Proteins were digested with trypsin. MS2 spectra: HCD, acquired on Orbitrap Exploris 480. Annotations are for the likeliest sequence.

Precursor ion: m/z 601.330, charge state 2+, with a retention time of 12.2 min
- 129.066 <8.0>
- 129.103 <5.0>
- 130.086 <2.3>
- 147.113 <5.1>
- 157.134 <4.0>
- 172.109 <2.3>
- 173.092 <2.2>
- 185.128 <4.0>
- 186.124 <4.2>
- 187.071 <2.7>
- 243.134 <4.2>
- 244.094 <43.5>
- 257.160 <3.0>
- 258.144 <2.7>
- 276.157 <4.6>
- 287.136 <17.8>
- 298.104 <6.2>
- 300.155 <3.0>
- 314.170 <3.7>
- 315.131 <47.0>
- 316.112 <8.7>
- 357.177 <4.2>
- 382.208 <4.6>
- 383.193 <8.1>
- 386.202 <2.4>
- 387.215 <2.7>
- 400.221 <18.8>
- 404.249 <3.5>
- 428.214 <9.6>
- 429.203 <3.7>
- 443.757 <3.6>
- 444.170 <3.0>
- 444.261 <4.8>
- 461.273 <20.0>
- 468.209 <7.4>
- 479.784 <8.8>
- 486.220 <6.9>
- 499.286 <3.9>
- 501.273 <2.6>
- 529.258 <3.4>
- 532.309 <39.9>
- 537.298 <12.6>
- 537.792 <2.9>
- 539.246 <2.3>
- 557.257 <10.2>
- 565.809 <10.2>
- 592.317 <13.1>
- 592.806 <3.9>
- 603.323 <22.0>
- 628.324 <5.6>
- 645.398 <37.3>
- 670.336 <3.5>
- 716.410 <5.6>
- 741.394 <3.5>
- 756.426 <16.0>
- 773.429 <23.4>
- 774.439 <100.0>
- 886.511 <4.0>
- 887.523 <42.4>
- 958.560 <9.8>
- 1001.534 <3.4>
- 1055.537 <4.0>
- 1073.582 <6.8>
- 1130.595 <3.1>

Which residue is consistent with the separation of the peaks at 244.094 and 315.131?
Measured gap 71.037 versus residue mass 71.037: a match to alanine (A).

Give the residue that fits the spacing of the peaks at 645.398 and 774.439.
A residue mass of 129.043, that of glutamate (E), matches the observed gap of 129.041.

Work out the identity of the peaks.
- y1 +K, 147.113
- y2 +E, 276.157
- y3 +K, 404.249
- y4 +G, 461.273
- y5 +A, 532.309
- y6 +I, 645.398
- y7 +E, 774.439
- y8 +I, 887.523
- y8++, 444.261
- y9 +A, 958.560
- y9++, 479.784
- y10 +D, 1073.582
- y10++, 537.298
- y11 +G, 1130.595
- y11++, 565.809
- b2 +AG, 129.066
- b3 +D, 244.094
- b4 +A, 315.131
- b5 +I, 428.214
- b6 +E, 557.257
- b7 +I, 670.336
- b11, 1055.537
- y1-H2O, 129.103
- y1-NH3, 130.086
- y2-H2O, 258.144
- y7-H2O, 756.426
- b6-H2O, 539.246
- a4, 287.136
- a5, 400.221
- prec-H2O++, 592.317
- prec-NH3++, 592.806
- internal AI-CO, 157.134
- internal AI, 185.128
- internal GK, 186.124
- internal DA, 187.071
- internal IE, 243.134
- internal AGK, 257.160
- internal DAI, 300.155
- internal AIE, 314.170
- internal GDAI, 357.177
- internal AGKE, 386.202

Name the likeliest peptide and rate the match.
1. AGDAIEIAGKEK (prob. 99%)

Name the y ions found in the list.
y1, y2, y3, y4, y5, y6, y7, y8, y9, y10 and y11.

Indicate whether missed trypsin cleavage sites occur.
missed=1; after K10.

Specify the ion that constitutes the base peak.
What appears at m/z 774.439 is y7, namely the last 7 residues (EIAGKEK), charge 1+.

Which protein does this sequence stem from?
CDC48 cell division cycle protein family member (MMP0176, Q6M0U2, Methanococcus maripaludis), residues 33 to 44.